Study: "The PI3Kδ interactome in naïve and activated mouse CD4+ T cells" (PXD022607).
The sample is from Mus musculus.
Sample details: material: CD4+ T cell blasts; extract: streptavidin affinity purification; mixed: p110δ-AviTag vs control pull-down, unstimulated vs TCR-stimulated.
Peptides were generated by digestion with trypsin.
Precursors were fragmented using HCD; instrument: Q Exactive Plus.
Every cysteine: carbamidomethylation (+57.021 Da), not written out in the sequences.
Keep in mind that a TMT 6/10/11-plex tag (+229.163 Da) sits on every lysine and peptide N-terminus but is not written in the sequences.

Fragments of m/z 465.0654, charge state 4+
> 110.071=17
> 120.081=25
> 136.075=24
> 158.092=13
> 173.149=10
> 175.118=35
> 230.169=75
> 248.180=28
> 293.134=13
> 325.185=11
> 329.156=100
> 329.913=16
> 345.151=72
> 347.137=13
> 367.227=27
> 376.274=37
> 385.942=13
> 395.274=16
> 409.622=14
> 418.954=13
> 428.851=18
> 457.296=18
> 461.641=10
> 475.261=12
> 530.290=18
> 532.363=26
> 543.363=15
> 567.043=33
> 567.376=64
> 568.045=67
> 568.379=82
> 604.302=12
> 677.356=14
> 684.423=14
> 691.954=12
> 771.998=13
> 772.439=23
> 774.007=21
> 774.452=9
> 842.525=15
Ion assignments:
| m/z | ion |
|---|---|
| 376.274 | y1 |
| 532.363 | y3 |
| 842.525 | y7 |
| 395.274 | b5^3+ |
| 418.954 | b6^3+ |
| 691.954 | b8^2+ |
| 461.641 | b8^3+ |
| 230.169 | cleaved tag |
Sequence: AKKPAAAGVK
Probability: 0.90
PTMs: only the fixed ones
Elemental formula: C74[13C]16H157N17[15N]4O19
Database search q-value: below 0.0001
Residues whose order the peaks leave open: A1-K3, P4-A5